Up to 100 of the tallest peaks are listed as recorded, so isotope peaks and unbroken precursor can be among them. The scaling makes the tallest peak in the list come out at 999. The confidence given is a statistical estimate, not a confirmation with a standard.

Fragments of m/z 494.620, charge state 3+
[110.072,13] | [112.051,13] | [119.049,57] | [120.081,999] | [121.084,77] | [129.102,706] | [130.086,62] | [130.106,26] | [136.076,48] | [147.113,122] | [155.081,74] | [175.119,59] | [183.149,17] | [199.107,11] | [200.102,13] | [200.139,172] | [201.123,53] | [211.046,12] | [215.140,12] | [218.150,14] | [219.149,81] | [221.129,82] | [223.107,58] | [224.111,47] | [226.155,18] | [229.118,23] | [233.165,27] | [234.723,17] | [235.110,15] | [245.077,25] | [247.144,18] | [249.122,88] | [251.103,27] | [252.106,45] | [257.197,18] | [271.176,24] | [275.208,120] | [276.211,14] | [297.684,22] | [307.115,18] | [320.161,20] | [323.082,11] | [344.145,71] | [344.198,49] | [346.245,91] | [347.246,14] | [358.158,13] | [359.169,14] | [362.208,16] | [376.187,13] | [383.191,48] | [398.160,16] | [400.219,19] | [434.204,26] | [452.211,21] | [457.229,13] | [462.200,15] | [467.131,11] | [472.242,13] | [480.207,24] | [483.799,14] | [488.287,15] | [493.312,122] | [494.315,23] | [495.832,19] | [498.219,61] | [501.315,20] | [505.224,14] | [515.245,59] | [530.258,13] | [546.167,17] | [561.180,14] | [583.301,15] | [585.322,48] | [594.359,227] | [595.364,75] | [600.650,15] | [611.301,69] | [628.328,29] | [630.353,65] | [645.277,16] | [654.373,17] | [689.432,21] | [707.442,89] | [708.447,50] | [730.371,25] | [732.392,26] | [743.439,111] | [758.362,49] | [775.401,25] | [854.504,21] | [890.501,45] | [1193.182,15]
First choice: [+43.0058]-KVEDLFLTFAKK
Probability: 0.90
Mods: carbamylation on the N-terminus
Chemical formula: C70H112N16O19
Protein: Spectrin alpha chain, non-erythrocytic 1 (SPTAN1, Q13813)
Protein positions: 2088-2099
Organism: Homo sapiens
Measured neutral mass: 1480.838 Da
Residues the ladder does not order: K1-V2, T8-F9
Fragment ions: 120.08 -> imm(F), 129.10 -> y1-18, 594.36 -> y5, 200.14 -> internal AK, 147.11 -> y1, 275.21 -> y2, 346.25 -> y3, 707.44 -> y6, 249.12 -> b4-18(2+), 121.08 -> imm(F) 13C, 595.36 -> y5 13C, 344.15 -> internal VED, 611.30 -> b5-17, 130.09 -> y1-17, 498.22 -> b4-17, 515.25 -> b4, 201.12 -> internal VE-28, 708.45 -> y6 13C, 344.20 -> internal FLT-18, 383.19 -> b3-17, 628.33 -> b5, 130.11 -> y1-18 13C, 775.40 -> b6, 245.08 -> internal ED, 271.18 -> b2, 229.12 -> internal VE, 297.68 -> y5(2+), 689.43 -> y6-18, 854.50 -> y7, 320.16 -> internal TFA, 400.22 -> b3, 257.20 -> y2-18, 362.21 -> internal FLT, 276.21 -> y2 13C, 347.25 -> y3 13C, 358.16 -> internal EDL, 376.19 -> internal DLF, 457.23 -> internal VEDL, 215.14 -> internal LT

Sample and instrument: Origin (species): Homo sapiens. Pilot study comparing proteomics quantification strategies (label-free, tandem mass tag labelling and data-independent acquisition) on lung squamous cell carcinomas and adjacent lung tissues. This dataset is the label-free arm: four tumour and four adjacent non-tumour tissue samples, each split into 12 basic reversed-phase fractions and injected in duplicate. Recorded for this sample: material: lung tissue; clinical group: lung squamous cell carcinoma tumor; method: label-free LC-MS/MS, Q Exactive, basic reversed-phase fractionation; fraction: bRPLC fraction 04. Digestion enzyme: trypsin. Fragmentation technique: HCD.